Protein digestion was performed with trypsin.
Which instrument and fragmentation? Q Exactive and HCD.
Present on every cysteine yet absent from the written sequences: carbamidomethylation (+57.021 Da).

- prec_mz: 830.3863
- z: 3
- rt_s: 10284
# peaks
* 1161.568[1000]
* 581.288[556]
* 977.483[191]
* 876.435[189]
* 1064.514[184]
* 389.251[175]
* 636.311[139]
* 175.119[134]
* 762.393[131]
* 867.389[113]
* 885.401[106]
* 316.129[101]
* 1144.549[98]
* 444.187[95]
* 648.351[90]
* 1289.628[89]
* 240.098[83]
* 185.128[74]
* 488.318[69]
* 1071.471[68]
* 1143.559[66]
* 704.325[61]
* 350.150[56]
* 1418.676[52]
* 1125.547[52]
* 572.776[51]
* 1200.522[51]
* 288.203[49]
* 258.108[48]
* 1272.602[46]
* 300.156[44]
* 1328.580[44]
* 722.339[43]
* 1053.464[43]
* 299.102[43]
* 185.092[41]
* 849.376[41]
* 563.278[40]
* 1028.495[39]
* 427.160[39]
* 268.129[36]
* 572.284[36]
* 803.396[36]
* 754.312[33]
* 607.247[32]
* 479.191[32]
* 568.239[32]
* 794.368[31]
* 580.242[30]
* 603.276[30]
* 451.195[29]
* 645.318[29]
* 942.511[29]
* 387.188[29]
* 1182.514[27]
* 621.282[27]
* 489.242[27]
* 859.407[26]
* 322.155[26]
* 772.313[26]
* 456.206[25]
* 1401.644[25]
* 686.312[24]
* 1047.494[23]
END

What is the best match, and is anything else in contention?
LADSSFTYWEQPSTNNCVTIR
Estimated probability: 0.99

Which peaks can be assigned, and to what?
y10 at 1161.568; y10++ at 581.288; y8 at 977.483; y7 at 876.435; y9 at 1064.514; y3 at 389.251; y11-H2O++ at 636.311; y1 at 175.119; y6 at 762.393; b8-H2O at 867.389; b8 at 885.401; int WE at 316.129; y10-NH3 at 1144.549; int WEQ at 444.187; y5 at 648.351; y11 at 1289.628; int EQ-H2O at 240.098; b2 at 185.128; y4 at 488.318; b9 at 1071.471; y10-H2O at 1143.559; b7-H2O at 704.325; int YW at 350.150; y12 at 1418.676; y10-NH3++ at 572.776; b10 at 1200.522; y2 at 288.203; int EQ at 258.108; y11-NH3 at 1272.602; b3 at 300.156; b11 at 1328.580; b7 at 722.339; b9-H2O at 1053.464; int PS at 185.092; y10-H2O++ at 572.284; int YWEQ at 607.247; int YWE at 479.191; y13-NH3++ at 794.368; int TYWE at 580.242; b6-H2O at 603.276; int TYW at 451.195; y11++ at 645.318; b4 at 387.188; b10-H2O at 1182.514; b6 at 621.282; y8++ at 489.242; y7-NH3 at 859.407; int YW-CO at 322.155; b5-H2O at 456.206; y12-NH3 at 1401.644; y9-NH3 at 1047.494

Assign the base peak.
What appears at m/z 1161.568 is y10, namely the last 10 residues (PSTNNCVTIR), charge 1+.

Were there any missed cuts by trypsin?
None present.

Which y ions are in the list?
y1, y2, y3, y4, y5, y6, y7, y8, y9, y10, y11 and y12.

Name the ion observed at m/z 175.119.
You are looking at y1 at m/z 175.119, which corresponds to the last residue (R), charge 1+.